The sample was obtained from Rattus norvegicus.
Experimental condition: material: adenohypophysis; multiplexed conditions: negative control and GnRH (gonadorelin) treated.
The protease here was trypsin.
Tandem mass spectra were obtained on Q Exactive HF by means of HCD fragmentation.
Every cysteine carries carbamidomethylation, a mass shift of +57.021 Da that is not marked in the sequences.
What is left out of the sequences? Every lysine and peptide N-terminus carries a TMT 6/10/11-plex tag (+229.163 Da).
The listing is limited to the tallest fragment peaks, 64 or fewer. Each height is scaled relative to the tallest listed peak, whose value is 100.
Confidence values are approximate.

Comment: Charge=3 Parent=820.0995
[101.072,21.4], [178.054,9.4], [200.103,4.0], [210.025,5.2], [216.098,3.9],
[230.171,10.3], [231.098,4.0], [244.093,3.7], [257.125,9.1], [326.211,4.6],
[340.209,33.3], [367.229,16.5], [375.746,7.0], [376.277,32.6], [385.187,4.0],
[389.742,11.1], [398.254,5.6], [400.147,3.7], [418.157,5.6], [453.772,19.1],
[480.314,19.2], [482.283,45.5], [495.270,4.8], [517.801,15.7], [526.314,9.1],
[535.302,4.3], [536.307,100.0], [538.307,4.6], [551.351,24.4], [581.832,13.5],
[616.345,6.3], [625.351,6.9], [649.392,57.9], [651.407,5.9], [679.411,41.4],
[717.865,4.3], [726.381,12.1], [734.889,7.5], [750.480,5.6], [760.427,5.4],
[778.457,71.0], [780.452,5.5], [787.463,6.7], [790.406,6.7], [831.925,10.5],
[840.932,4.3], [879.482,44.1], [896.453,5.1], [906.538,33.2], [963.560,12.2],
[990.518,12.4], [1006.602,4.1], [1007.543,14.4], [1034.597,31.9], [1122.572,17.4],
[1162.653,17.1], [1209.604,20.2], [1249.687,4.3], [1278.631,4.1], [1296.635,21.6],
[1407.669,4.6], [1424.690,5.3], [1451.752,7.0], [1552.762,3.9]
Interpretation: HIAQVQGAQSSDQTEICK
Match probability: 99%
Calculated mass: 2457.2688 Da; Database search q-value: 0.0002; Neutral mass: 2457.277 Da
Explained peaks: {"y1": 376.277, "y2": 536.307, "y3": 649.392, "y5": 879.482, "y6": 1007.543, "y7": 1122.572, "y8": 1209.604, "y9": 1296.635, "y10": 1424.690, "y12": 1552.762, "b1": 367.229, "b2": 480.314, "b3": 551.351, "b4": 679.411, "b4^2": 340.209, "b5^2": 389.742, "b6": 906.538, "b6^2": 453.772, "b7": 963.560, "b7^2": 482.283, "b8": 1034.597, "b8^2": 517.801, "b9": 1162.653, "b9^2": 581.832, "b10": 1249.687, "b10^2": 625.351, "b12": 1451.752, "b12^2": 726.381, "b13^2": 790.406, "b14^2": 840.932, "y4-18": 760.427, "y6-17": 990.518, "y6-18^2": 495.270, "y9-18": 1278.631, "y10-17": 1407.669, "b10-18^2": 616.345, "b12-17^2": 717.865, "b14-18^2": 831.925, "b15-18^2": 896.453, "a8": 1006.602, "internal AQ": 200.103, "internal QS": 216.098, "internal TE": 231.098, "internal DQ": 244.093, "internal QGA": 257.125, "internal QGAQ": 385.187, "internal QSSD": 418.157, "immonium Q": 101.072, "whole tag": 230.171}